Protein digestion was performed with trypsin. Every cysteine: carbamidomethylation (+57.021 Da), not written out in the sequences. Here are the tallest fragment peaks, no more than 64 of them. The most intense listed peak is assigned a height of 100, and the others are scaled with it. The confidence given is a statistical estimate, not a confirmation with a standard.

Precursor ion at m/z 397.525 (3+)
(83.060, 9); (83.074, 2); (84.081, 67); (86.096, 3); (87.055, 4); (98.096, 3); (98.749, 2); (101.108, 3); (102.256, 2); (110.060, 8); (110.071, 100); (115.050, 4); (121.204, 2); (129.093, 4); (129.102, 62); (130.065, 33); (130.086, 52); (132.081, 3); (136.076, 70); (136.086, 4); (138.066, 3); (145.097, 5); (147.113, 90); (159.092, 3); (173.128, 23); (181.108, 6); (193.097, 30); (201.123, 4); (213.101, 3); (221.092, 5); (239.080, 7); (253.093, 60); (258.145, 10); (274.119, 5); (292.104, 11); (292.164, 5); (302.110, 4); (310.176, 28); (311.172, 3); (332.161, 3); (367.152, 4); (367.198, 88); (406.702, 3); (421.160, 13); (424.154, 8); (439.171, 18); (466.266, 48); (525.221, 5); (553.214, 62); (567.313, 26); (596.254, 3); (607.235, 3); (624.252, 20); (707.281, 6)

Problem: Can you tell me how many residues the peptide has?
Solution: Number of residues: 10.

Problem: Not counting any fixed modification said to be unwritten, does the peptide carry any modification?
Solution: Nope.

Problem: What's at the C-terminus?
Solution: The residue is lysine (K).

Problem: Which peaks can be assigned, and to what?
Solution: imm. K-17 84.08 | imm. N 87.06 | imm. K 101.11 | imm. H 110.07 | y1-18 129.10 | y1-17 130.09 | imm. Y 136.08 | y1 147.11 | imm. W 159.09 | internal TV-28 173.13 | internal GY-28 193.10 | internal TV 201.12 | internal GY 221.09 | b2 253.09 | internal TVG 258.15 | y2-18 292.16 | y2 310.18 | y3 367.20 | b3-18 421.16 | b3 439.17 | y4 466.27 | a4 525.22 | b4 553.21 | y5 567.31 | a5 596.25 | b5 624.25

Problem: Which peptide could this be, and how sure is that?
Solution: HDWNATVGYK - 0.99

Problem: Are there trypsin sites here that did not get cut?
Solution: No missed sites.

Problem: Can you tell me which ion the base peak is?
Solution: m/z 110.071 is imm. H: the immonium ion of histidine.

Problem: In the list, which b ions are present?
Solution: b2, b3, b4 and b5.

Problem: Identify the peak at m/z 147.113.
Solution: What appears at m/z 147.113 is y1, namely the last residue (K), charge 1+.